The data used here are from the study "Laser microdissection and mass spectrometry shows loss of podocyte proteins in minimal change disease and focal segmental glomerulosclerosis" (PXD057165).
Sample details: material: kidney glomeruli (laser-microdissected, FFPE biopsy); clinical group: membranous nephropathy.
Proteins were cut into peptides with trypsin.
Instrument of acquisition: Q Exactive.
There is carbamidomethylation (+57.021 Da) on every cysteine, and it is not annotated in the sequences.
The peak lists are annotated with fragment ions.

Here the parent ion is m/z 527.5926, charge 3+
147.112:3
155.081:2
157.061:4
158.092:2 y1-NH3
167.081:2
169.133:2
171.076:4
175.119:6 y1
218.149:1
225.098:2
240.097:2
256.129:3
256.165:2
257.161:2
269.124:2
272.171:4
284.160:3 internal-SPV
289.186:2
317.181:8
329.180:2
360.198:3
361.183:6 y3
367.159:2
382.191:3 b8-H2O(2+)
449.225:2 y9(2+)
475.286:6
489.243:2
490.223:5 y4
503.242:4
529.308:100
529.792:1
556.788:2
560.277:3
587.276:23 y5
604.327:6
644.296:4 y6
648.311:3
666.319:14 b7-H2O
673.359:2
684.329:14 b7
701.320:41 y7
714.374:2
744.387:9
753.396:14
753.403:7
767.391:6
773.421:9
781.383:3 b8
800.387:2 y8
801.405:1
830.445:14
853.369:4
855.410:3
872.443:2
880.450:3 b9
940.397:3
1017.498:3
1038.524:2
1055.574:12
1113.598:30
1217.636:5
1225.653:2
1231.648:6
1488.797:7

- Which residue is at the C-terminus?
  That is arginine (R).

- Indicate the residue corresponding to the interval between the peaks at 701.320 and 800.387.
  The residue mass of valine (V) is 99.068, which matches the gap of 99.067.

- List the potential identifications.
  VVSHSSSPVGGPEGER (99%)

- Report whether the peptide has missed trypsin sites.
  It has none.

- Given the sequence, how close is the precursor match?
  That is an error of -1.9 ppm, since the calculated m/z is 527.5936.

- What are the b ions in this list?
  b7, b8 and b9.

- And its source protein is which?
  G protein-regulated inducer of neurite outgrowth 3 (GPRIN3, Q6ZVF9), residues 208 to 223.